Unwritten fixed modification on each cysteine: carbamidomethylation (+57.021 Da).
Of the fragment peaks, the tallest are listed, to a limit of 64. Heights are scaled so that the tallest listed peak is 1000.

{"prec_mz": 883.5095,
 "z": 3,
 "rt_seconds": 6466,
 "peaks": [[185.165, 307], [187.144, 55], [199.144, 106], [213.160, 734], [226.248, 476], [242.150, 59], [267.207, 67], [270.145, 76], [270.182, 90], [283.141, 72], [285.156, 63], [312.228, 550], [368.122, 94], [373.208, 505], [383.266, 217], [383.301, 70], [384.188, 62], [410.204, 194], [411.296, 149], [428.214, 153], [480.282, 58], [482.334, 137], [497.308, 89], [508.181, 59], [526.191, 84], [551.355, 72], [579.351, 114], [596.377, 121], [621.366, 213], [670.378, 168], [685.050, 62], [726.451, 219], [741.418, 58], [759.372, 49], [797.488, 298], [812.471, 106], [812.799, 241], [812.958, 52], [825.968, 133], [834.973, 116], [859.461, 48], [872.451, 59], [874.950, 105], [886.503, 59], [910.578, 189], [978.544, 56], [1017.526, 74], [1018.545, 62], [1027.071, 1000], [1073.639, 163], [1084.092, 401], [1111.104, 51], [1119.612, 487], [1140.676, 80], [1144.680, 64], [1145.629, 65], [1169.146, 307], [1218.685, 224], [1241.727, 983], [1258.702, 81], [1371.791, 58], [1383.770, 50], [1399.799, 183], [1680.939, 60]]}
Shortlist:
  VLVVANPANTNALILKEFAPSIPEK 99%
Theoretical neutral mass: 2647.4949 Da | Cleavages seen: 13 of 24 | Observed mass: 2647.507 Da | Stretches of unproven order: V1-L2, A8-L13, E17-F18, P20-I22, P23-K25
Fragment annotation: 1027.07: y19^2+; 213.16: b2; 312.23: b3; 373.21: y3; 1119.61: y21^2+; 1084.09: y20^2+; 185.17: a2; 1169.15: y22^2+; 1218.69: y23^2+; 383.27: int(LVVA); 670.38: y6; 411.30: b4; 482.33: b5; 596.38: b6; 579.35: b6-NH3; 199.14: int(VV); 270.18: int(VVA); 1258.70: y11; 1017.53: y9; 283.14: int(ANP); 383.30: a4; 1145.63: y10; 285.16: int(VAN); 384.19: int(PANT); 741.42: y7; 1371.79: y12; 978.54: y18^2+; 1111.10: y21-NH3^2+

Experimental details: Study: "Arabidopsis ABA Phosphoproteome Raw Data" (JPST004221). Taxonomy: Arabidopsis thaliana. Protease used: trypsin. The spectra come from Q Exactive, and fragmentation was by HCD.